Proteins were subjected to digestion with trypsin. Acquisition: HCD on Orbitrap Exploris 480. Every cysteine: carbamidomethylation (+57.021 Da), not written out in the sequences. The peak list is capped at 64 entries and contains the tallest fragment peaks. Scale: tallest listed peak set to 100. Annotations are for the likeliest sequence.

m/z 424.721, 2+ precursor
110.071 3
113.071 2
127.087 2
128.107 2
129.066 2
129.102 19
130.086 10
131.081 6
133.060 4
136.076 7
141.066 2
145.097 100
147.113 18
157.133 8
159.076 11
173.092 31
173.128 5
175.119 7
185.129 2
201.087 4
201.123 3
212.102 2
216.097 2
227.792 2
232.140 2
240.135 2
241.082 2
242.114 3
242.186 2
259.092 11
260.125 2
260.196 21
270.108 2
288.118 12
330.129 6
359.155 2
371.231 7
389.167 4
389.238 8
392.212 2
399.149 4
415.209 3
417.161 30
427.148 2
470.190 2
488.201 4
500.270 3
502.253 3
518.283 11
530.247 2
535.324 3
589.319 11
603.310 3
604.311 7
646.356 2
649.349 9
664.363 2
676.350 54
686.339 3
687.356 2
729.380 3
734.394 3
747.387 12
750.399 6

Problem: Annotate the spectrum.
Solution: y1-H2O at 129.10, y1-NH3 at 130.09, int. AS-CO at 131.08, int. AS-H2O at 141.07, a2 at 145.10, y1 at 147.11, int. AS at 159.08, b2 at 173.09, int. AE at 201.09, int. EE-H2O at 241.08, b3-H2O at 242.11, y2-H2O at 242.19, int. EE at 259.09, b3 at 260.13, y2 at 260.20, int. SAE-H2O at 270.11, int. SAE at 288.12, int. AEE at 330.13, int. ASAE at 359.16, y3-H2O at 371.23, y3 at 389.24, int. SAEE at 417.16, y4-H2O at 500.27, y4 at 518.28, y5 at 589.32, y6 at 676.35, y7-H2O at 729.38, y7 at 747.39

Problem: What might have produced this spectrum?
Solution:
1. TASAEEIK, 99%

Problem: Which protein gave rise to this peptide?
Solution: Phospholipase A-2-activating protein (Plaa, P27612), residues 304 to 311.